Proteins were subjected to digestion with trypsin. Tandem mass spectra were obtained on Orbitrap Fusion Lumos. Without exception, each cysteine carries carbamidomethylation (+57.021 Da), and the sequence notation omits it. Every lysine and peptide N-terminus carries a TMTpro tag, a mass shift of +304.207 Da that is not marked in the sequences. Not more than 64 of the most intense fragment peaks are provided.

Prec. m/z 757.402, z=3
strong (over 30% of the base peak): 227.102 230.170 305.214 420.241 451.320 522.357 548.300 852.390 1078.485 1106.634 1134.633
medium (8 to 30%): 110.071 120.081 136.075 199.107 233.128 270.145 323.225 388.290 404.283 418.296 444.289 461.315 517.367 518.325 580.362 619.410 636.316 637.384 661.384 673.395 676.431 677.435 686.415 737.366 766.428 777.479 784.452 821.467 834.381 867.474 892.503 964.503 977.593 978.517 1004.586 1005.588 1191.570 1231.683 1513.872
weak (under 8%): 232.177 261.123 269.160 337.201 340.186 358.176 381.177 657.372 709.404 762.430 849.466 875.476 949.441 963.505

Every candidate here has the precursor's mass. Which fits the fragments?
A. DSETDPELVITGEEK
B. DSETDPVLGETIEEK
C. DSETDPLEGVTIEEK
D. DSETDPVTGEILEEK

The answer is A, DSETDPELVITGEEK. b and y ions that find a matching peak: 13 for A, 9 for B, 10 for C and 9 for D.

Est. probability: 99%
Explained peaks: 451.320 y1, 580.362 y2, 709.404 y3, 766.428 y4, 867.474 y5, 661.384 y9^2, 420.241 b1, 636.316 b3, 737.366 b4, 852.390 b5, 949.441 b6, 1078.485 b7, 1191.570 b8, 849.466 y5-H2O, 834.381 b5-H2O, 340.186 int PEL, 305.214 whole tag